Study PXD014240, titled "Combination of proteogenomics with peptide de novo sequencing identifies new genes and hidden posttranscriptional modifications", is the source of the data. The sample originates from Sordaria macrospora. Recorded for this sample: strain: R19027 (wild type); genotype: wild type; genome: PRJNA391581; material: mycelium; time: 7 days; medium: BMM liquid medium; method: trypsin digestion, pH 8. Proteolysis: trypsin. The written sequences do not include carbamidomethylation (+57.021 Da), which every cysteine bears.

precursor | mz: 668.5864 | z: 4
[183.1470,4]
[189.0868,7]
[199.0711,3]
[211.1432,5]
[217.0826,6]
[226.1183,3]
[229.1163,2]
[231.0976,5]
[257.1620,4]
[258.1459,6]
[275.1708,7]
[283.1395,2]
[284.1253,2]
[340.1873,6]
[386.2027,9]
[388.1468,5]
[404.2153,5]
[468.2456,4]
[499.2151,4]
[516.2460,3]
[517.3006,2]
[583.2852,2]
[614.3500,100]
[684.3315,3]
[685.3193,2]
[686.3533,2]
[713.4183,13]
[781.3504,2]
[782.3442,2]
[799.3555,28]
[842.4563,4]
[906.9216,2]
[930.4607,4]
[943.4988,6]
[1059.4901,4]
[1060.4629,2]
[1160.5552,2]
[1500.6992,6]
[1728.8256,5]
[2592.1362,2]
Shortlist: {"DTGNKPADPYKQANLDTEVPLEQK": 0.99}
Modifications: none
Chemical formula: C115H183N31O42
Monoisotopic mass: 2670.3137 Da
Error: +1.0 ppm
Bonds covered: 14 of 23
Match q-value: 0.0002
Protein's organism: Sordaria macrospora
Termini: one end was not made by the enzyme
Order not shown by the fragments: D1-T2, G3-N4, P6-A7, P9-Y10, K11-N14, L15-D16, Q23-K24
Ion assignments: y5 (614.35), b8 (799.36), y6 (713.42), y3-H2O (386.20), a2 (189.09), y2 (275.17), int. PLE (340.19), y2-NH3 (258.15), b14 (1500.70), y8 (943.50), b2 (217.08), y3 (404.22), int. TE (231.10), int. PL (211.14), b16 (1728.83), b4 (388.15), y7 (842.46), b5-NH3 (499.22), int. PLEQ (468.25), y2-H2O (257.16), b10 (1059.49), b5 (516.25), b7 (684.33), b2-H2O (199.07), b8-NH3 (782.34), y4 (517.30), b17-NH3²⁺ (906.92), b8-H2O (781.35), int. PAD (284.13), int. LD (229.12), b13-NH3²⁺ (685.32)